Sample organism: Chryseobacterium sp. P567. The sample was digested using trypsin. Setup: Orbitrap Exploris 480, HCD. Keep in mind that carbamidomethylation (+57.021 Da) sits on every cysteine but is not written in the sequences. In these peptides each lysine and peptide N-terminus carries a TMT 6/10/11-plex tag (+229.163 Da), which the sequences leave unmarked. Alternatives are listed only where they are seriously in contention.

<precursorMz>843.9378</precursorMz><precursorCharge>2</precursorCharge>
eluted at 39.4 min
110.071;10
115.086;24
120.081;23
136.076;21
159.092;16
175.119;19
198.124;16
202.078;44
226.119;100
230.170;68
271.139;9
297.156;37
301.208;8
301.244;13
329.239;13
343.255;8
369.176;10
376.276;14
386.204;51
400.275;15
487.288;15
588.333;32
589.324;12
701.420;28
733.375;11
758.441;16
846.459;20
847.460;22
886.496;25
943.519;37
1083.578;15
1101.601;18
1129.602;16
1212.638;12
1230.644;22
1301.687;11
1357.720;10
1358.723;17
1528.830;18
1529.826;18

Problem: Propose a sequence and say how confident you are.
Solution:
  AWTIGQGWTAPQAA: probable

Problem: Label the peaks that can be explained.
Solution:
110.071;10 unknown
115.086;24 unknown
120.081;23 unknown
136.076;21 unknown
159.092;16 immonium W
175.119;19 unknown
198.124;16 unknown
202.078;44 unknown
226.119;100 unknown
230.170;68 whole tag
271.139;9 y_3-H2O+
297.156;37 internal-APQ
301.208;8 b_1+
301.244;13 unknown
329.239;13 unknown
343.255;8 unknown
369.176;10 y_4-NH3+
376.276;14 unknown
386.204;51 y_4+
400.275;15 unknown
487.288;15 b_2+
588.333;32 b_3+
589.324;12 unknown
701.420;28 b_4+
733.375;11 unknown
758.441;16 b_5+
846.459;20 unknown
847.460;22 unknown
886.496;25 b_6+
943.519;37 b_7+
1083.578;15 unknown
1101.601;18 a_8+
1129.602;16 b_8+
1212.638;12 b_9-H2O+
1230.644;22 b_9+
1301.687;11 b_10+
1357.720;10 unknown
1358.723;17 unknown
1528.830;18 unknown
1529.826;18 unknown